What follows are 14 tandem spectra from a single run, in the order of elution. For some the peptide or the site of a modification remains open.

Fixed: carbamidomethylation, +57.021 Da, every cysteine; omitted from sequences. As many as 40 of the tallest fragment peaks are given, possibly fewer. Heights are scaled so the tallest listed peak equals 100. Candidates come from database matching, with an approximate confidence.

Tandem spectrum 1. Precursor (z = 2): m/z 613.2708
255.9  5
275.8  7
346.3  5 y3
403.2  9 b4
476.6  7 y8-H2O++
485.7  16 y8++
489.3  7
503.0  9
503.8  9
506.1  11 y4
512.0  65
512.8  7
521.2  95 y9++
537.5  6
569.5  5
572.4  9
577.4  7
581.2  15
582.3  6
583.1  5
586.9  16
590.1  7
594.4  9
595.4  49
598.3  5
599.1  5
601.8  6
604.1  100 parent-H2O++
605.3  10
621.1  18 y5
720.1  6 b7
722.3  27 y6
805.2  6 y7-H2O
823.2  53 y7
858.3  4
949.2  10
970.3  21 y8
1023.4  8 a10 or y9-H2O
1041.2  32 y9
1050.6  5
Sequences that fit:
  AIAM[Oxidation]TTDCNGR, 99%
Calculated mass: 1224.5227 Da
Explained intensity: 59%

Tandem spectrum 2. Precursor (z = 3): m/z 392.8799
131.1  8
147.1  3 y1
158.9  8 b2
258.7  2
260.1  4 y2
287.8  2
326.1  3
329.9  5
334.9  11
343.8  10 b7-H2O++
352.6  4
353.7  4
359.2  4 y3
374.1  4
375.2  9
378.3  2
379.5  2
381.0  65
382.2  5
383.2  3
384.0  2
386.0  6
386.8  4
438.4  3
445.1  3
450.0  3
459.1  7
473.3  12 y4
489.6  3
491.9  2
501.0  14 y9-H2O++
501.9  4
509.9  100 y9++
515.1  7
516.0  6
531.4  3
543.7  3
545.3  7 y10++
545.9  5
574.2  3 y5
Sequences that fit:
  SANKDSTNVIK, 99%
Calculated mass: 1175.6146 Da
Explained intensity: 46%

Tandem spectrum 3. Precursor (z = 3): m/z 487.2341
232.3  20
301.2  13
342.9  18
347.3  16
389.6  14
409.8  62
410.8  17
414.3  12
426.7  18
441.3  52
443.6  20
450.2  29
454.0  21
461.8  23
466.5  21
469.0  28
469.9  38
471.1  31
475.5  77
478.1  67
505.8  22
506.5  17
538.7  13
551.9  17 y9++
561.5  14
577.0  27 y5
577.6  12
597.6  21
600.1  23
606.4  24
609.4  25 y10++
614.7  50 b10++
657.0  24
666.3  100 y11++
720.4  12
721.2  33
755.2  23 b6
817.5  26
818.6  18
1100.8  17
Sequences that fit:
  KNDAYYKTEDGR, 99%
Calculated mass: 1458.6739 Da
Explained intensity: 22%

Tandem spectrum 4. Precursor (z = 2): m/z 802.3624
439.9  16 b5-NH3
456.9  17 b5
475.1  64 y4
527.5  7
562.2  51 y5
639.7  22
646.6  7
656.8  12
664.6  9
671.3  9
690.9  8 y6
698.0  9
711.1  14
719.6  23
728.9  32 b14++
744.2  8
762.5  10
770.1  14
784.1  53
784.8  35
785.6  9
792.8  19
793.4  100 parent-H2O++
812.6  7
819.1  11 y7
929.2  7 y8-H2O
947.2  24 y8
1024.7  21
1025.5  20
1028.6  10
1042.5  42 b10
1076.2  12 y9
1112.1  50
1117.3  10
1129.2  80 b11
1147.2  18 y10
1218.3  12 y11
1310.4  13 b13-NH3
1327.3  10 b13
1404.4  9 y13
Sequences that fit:
  QAADAAEKQESPTEE, 99%
Calculated mass: 1602.7009 Da
Explained intensity: 58%

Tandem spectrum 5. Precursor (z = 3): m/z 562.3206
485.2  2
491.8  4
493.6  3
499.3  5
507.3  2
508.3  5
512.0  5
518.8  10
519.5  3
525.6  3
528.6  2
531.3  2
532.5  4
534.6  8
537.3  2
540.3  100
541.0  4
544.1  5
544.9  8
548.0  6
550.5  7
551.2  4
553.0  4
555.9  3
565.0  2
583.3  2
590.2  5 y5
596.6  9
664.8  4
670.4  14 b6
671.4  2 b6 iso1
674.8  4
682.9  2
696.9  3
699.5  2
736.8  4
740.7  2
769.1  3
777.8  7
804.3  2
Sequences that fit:
  RQAVTNPNTISSIKR, 90%
Calculated mass: 1683.9380 Da
Explained intensity: 8%

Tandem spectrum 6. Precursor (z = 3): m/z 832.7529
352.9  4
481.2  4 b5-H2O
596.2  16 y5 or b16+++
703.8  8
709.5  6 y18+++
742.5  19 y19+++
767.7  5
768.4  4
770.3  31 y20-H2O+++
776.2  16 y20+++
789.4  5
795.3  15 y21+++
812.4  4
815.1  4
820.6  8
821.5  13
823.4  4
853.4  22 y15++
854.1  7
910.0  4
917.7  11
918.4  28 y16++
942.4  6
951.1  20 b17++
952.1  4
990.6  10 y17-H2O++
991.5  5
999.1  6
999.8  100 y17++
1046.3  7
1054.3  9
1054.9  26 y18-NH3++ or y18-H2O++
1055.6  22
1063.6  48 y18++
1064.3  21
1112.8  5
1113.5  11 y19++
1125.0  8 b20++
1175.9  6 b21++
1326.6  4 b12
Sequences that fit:
  LGTVQYEGNHQVFVGRDYGQTK, 99%
Calculated mass: 2495.2193 Da
Explained intensity: 70%

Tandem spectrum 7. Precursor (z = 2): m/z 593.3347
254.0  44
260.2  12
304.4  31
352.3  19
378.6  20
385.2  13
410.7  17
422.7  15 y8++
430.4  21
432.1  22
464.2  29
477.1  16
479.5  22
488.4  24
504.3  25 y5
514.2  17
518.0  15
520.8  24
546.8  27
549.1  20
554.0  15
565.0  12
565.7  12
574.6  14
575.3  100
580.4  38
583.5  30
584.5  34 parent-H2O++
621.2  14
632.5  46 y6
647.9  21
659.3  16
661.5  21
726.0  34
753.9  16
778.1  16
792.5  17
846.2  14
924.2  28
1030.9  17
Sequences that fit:
  ILDLVQNASGR, 90%
Calculated mass: 1184.6513 Da
Explained intensity: 13%

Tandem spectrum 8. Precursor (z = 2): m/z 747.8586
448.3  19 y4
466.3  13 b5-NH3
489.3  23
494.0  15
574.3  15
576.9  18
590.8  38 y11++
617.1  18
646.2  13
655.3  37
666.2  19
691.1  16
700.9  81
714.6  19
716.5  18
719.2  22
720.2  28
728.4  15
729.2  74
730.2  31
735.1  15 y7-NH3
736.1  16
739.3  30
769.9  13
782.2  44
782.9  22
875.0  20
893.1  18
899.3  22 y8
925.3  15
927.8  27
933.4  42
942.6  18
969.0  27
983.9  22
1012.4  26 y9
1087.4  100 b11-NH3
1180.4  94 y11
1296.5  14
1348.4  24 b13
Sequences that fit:
  TNVPAIFCSGGPM[Oxidation]K, 90%
Calculated mass: 1493.7007 Da
Explained intensity: 31%

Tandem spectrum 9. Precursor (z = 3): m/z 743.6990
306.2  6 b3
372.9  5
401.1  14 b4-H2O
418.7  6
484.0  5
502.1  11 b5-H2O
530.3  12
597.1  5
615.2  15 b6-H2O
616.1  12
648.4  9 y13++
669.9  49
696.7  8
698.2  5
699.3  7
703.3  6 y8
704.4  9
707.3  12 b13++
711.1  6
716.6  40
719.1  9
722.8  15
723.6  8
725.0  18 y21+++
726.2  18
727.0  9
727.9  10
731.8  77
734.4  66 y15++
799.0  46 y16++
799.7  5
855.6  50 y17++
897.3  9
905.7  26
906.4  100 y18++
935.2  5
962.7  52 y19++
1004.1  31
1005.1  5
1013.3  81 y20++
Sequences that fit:
  GM[Oxidation]TLTLEGDSNDYIGKGLSGGK, 90%
Calculated mass: 2228.0631 Da
Explained intensity: 55%

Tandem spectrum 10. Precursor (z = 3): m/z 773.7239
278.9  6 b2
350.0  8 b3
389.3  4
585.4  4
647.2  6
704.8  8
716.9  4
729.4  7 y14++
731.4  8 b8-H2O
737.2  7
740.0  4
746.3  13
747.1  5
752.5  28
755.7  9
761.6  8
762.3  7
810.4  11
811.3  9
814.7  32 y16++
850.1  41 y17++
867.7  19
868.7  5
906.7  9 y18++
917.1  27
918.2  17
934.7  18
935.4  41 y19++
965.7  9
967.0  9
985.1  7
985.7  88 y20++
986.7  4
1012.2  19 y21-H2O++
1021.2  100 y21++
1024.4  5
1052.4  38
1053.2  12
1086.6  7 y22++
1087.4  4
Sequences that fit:
  M[Oxidation]MATGIAGIGLATDSM[Oxidation]SAVKYAK, 65%
  MM[Oxidation]ATGIAGIGLATDSM[Oxidation]SAVKYAK, 25%
Too few site-determining ions to place the modification firmly.

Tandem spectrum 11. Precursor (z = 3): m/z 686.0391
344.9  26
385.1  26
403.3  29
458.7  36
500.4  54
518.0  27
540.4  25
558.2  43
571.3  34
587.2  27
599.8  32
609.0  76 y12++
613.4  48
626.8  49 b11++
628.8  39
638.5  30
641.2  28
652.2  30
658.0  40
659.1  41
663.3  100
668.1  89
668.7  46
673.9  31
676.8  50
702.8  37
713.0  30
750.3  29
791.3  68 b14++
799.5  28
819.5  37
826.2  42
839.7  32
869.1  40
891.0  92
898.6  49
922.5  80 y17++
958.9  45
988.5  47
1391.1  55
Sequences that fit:
  VLGWREVPIDSSEIGVTAK, 90%
Calculated mass: 2055.1001 Da
Explained intensity: 15%

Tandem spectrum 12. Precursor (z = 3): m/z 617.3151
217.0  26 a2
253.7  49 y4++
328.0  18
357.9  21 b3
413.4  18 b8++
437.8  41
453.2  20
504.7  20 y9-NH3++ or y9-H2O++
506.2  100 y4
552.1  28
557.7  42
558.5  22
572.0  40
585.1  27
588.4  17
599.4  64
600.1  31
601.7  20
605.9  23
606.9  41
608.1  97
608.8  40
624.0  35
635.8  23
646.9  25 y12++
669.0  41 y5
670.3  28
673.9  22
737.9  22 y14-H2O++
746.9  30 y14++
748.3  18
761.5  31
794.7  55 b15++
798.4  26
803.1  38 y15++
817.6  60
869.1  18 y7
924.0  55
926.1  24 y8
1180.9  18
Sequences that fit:
  MLIAELPGVGAEYPM[Oxidation]SR, 99%
Calculated mass: 1848.9114 Da
Explained intensity: 35%

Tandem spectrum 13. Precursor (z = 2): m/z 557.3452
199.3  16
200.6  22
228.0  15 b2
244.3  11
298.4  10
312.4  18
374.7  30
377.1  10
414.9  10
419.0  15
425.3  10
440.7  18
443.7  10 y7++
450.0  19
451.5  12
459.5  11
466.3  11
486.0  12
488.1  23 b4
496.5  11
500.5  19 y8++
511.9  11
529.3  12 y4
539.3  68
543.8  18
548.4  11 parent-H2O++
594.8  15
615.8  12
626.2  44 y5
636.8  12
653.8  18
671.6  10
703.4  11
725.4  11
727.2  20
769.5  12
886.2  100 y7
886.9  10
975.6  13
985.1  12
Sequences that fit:
  NIFLPQLIR, 95%
Calculated mass: 1112.6706 Da
Explained intensity: 32%

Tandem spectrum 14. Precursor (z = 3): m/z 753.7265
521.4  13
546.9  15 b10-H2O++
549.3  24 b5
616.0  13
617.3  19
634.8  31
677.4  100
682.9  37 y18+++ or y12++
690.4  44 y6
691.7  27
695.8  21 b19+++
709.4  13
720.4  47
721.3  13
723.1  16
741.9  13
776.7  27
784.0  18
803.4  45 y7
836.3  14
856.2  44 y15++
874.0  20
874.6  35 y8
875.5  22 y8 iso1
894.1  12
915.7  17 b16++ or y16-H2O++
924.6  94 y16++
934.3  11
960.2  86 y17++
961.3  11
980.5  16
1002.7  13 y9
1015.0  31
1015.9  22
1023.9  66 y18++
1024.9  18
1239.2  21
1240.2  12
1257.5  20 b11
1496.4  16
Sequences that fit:
  VLQAHSEEESFKAIMEALAR, 99%
Calculated mass: 2258.1365 Da
Explained intensity: 51%

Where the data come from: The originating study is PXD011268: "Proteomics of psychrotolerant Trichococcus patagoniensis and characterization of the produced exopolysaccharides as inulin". The sample material stems from Trichococcus patagoniensis. Protease used: trypsin. Fragmentation was carried out by CID, with LTQ Orbitrap as the instrument. Fragment m/z values are accurate only to about 0.5.